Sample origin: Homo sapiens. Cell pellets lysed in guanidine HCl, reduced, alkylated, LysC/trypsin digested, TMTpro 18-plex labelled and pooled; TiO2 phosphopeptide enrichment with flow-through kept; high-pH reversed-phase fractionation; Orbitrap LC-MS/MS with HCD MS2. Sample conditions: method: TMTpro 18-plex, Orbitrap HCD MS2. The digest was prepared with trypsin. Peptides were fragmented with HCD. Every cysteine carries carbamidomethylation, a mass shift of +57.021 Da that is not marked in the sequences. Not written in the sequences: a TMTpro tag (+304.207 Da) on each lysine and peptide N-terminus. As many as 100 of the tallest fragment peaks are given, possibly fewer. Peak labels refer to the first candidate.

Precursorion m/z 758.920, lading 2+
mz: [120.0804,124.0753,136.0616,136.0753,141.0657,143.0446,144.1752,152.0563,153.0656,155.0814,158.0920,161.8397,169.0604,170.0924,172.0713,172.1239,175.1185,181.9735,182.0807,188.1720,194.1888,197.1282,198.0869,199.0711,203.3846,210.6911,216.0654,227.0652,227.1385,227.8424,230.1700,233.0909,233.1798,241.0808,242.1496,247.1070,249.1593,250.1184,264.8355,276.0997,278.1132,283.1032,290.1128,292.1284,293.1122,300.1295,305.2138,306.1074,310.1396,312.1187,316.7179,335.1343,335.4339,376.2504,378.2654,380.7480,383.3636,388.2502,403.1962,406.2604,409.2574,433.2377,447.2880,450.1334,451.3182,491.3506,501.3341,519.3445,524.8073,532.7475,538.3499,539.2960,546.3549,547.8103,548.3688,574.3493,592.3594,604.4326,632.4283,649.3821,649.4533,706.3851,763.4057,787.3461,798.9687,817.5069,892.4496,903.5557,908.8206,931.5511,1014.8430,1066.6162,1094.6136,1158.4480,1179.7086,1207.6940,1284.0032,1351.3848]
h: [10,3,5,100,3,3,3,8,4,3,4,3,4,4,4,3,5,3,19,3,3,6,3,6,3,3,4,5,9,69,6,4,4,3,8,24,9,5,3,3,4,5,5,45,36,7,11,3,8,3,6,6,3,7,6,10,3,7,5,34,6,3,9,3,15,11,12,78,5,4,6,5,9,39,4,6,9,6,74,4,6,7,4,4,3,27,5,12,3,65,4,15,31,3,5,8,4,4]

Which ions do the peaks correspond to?
y1 +Y: 182.0807
y2 +Q: 310.1396
b1 +T: 406.2604
b2 +I: 519.3445
b3 +L: 632.4283
b5 +QG: 817.5069
b6 +N: 931.5511
b7 +Y: 1094.6136
b8 +I: 1207.6940
y2-H2O: 292.1284
y2-NH3: 293.1122
b2-H2O: 501.3341
a1: 378.2654
a2: 491.3506
a3: 604.4326
a6: 903.5557
a7: 1066.6162
a8: 1179.7086
int(GN): 172.0713
int(LQ): 242.1496
int(NY-CO): 250.1184
int(NY): 278.1132
int(QGN): 300.1295
int(GNY): 335.1343
immonium Y: 136.0753
cleaved tag: 305.2138

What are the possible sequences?
TILQGNYIQY
Reliability: 0.99

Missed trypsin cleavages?
None present.